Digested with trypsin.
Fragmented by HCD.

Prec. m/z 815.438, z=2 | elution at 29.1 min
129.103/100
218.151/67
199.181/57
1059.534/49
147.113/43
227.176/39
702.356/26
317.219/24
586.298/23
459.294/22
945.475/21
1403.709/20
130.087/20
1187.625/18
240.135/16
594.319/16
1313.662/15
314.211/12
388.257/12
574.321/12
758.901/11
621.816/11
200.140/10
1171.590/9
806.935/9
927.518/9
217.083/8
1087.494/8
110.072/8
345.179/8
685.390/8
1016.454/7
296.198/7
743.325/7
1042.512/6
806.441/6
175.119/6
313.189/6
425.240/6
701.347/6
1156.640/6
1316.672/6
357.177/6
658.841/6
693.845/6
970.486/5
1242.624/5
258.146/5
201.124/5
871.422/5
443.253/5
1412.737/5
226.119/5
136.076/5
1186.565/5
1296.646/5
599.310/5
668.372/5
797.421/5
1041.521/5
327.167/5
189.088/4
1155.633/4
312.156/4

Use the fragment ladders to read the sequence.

The precursor's neutral mass is 1628.861 Da, given m/z 815.438 and charge 2+.

Here is the y series, read from the C-terminus and starting from water plus a proton (19.018):
y1 147.113: +128.095 = K
y2 218.151: +71.038 = A
y3 317.219: +99.068 = V
y4 388.257: +71.038 = A
y5 459.294: +71.037 = A
y6 574.321: +115.027 = D
y 1059.534: +485.213 = an open gap
y 1187.625: +128.091 = K
y 1316.672: +129.047 = E
y 1403.709: +87.037 = S
Delta (MH+ - last y): 226.16 = possibly L/I + L/I

Starting from a proton (1.007), the b series reads from the N-terminus:
b2 227.176: +226.169 = possibly L/I + L/I
b3 314.211: +87.035 = S
b4 443.253: +129.042 = E
b6 685.390: +242.137 = tentatively E + L/I, or K + N, order unknown
b8 927.518: +242.128 = tentatively E + L/I, or K + N, order unknown
b10 1171.590: +244.072 = tentatively D + E, or M(+15.99) + P, order unknown
b11 1242.624: +71.034 = A
b12 1313.662: +71.038 = A
b13 1412.737: +99.075 = V
Final b -> MH+ less water: 199.12 = tentatively A + K, order unknown

Given the precursor mass, the b ion at 685.390 and the y ion at 1059.534 break bonds that are 114.05 apart: N
Given the precursor mass, the b ion at 927.518 and the y ion at 574.321 break bonds that are 129.04 apart: E

That gives <226.169>SEKN<242.128>EDAAVAK; these steps do not settle the rest.

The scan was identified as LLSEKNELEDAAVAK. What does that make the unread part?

The gap of 226.169 is LL, calculated 226.168.
The gap of 242.128 is EL, calculated 242.127.
The peptide's calculated mass is 1628.862 Da.

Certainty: confident, 99%
Annotated peaks:
mz,ion
129.103,y1-H2O
218.151,y2
199.181,a2
1059.534,y10
147.113,y1
227.176,b2
702.356,y13(2+)
317.219,y3
586.298,b10(2+)
459.294,y5
1403.709,y13
130.087,y1-NH3
1187.625,y11
240.135,internal-EK-H2O
594.319,y11(2+)
1313.662,b12
314.211,b3
388.257,y4
574.321,y6
758.901,y14(2+)
621.816,b11(2+)
200.140,y2-H2O
1171.590,b10
806.935,p-NH3(2+)
927.518,b8
217.083,internal-SE
345.179,internal-SEK
685.390,b6
296.198,b3-H2O
1042.512,y10-NH3
806.441,p-H2O(2+)
313.189,internal-AAVA
425.240,b4-H2O
1316.672,y12
357.177,internal-NEL
658.841,y12(2+)
693.845,y13-NH3(2+)
1242.624,b11
258.146,internal-EK
201.124,y2-NH3
443.253,b4
1412.737,b13
1296.646,b12-NH3
1041.521,y10-H2O
327.167,internal-SEK-H2O
189.088,internal-SE-CO